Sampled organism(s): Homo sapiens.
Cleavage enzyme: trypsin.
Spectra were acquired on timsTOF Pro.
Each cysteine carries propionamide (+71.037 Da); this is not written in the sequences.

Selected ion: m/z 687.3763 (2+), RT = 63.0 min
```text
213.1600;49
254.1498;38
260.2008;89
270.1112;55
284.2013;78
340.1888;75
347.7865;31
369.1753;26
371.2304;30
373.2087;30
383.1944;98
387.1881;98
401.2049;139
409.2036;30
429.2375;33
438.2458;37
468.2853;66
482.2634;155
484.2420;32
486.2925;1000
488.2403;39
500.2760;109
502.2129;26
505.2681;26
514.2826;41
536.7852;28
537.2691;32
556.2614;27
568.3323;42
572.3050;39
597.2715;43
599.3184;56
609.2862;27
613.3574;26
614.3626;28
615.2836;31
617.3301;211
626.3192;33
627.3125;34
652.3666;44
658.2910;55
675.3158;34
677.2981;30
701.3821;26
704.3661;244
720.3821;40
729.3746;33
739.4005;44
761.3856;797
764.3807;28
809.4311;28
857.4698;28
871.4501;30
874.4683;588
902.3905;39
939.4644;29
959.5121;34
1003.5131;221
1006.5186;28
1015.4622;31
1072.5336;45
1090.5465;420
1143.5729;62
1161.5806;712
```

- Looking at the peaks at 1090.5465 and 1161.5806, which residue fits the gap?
  The match is alanine (A): gap 71.0341, residue mass 71.0371.

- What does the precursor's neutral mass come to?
  1372.738 Da, which is the difference m/z − 1.00728 multiplied by 2.

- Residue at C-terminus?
  Lysine [K].

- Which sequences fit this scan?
  #1 VIASELGSMPELK | confident, 99%

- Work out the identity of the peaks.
  - 260.2008: y2
- 486.2925: y4
- 617.3301: y5
- 704.3661: y6
- 761.3856: y7
- 874.4683: y8
- 1003.5131: y9
- 1090.5465: y10
- 1161.5806: y11
- 213.1600: b2
- 284.2013: b3
- 371.2304: b4
- 500.2760: b5
- 613.3574: b6
- 468.2853: y4-H2O
- 599.3184: y5-H2O
- 1072.5336: y10-H2O
- 537.2691: y10-NH3(2+)
- 1143.5729: y11-H2O
- 482.2634: b5-H2O
- 652.3666: b7-H2O
- 739.4005: b8-H2O
- 340.1888: int PEL
- 387.1881: int SELG
- 401.2049: int IASE

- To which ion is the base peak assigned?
  The signal at m/z 486.2925 is annotated y4: the last 4 residues (PELK), charge 1+.

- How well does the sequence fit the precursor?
  A theoretical m/z of 687.3709 puts the error at +7.9 ppm.

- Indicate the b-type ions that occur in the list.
  b2, b3, b4, b5 and b6.

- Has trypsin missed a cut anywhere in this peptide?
  No missed sites.